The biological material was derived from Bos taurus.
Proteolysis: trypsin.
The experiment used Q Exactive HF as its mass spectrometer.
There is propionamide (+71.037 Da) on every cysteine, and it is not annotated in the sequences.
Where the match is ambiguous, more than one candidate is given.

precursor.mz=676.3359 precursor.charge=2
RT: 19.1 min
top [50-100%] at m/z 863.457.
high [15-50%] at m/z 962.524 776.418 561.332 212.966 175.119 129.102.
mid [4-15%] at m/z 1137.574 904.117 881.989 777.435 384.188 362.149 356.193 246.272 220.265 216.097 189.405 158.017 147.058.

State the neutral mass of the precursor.
1350.657 Da, where the mass equals 2 times (m/z − 1.00728).

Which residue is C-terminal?
It is arginine (R).

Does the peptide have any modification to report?
No, there is none to report.

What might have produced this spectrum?
#1 AGSCVSSQSTVVR (0.99)

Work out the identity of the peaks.
  175.119 y1+
  216.097 b3+
  561.332 y5+
  776.418 y7+
  863.457 y8+
  962.524 y9+

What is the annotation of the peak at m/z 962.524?
m/z 962.524 is identified as y9+, representing the last 9 residues (VSSQSTVVR), charge 1+.

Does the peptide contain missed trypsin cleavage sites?
None were missed.

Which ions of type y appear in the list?
y1, y5, y7, y8 and y9.

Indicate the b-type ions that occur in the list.
b3.